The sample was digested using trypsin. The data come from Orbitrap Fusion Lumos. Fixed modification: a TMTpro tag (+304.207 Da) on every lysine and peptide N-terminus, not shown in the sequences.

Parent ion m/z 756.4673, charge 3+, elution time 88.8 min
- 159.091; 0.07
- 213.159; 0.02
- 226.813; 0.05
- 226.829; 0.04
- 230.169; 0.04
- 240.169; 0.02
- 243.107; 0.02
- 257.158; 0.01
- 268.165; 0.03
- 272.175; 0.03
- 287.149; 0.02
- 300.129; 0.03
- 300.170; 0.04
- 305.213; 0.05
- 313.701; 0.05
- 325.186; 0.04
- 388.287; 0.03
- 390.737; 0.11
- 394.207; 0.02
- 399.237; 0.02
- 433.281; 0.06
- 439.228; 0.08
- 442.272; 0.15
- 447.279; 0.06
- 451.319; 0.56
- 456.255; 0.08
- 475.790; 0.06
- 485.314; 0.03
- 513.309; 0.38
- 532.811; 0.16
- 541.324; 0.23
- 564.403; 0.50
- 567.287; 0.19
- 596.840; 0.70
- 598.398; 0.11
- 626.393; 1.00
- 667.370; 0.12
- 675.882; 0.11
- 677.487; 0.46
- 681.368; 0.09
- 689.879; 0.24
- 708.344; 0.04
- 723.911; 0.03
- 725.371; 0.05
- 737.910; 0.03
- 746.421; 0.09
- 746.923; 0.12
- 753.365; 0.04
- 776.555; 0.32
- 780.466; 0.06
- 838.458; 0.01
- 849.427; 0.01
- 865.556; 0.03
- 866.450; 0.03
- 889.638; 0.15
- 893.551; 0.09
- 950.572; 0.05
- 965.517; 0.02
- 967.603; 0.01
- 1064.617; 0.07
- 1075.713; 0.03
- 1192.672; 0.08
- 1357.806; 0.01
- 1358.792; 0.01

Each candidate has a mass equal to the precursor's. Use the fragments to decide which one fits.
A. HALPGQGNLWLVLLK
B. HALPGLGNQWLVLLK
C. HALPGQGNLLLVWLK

Best fit: B
How many b and y ions does each candidate match? 17 for A, 23 for B and 12 for C.

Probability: 99%
Labelled peaks:
451.319 → y1
564.403 → y2
677.487 → y3
776.555 → y4
889.638 → y5
1075.713 → y6
442.272 → b1
513.309 → b2
257.158 → b2++
626.393 → b3
313.701 → b3++
780.466 → b5
390.737 → b5++
893.551 → b6
447.279 → b6++
950.572 → b7
475.790 → b7++
1064.617 → b8
532.811 → b8++
1192.672 → b9
596.840 → b9++
689.879 → b10++
746.421 → b11++
1357.806 → y9-NH3
681.368 → b10-NH3++
737.910 → b11-NH3++
485.314 → a2
598.398 → a3
865.556 → a6
213.159 → internal LV
243.107 → internal NQ
268.165 → internal LPG
272.175 → internal WL-CO
300.129 → internal GNQ
300.170 → internal WL
325.186 → internal PGLG
399.237 → internal WLV
439.228 → internal PGLGN
567.287 → internal PGLGNQ
159.091 → imm. W
305.213 → tag ion
746.923 → b11++ iso1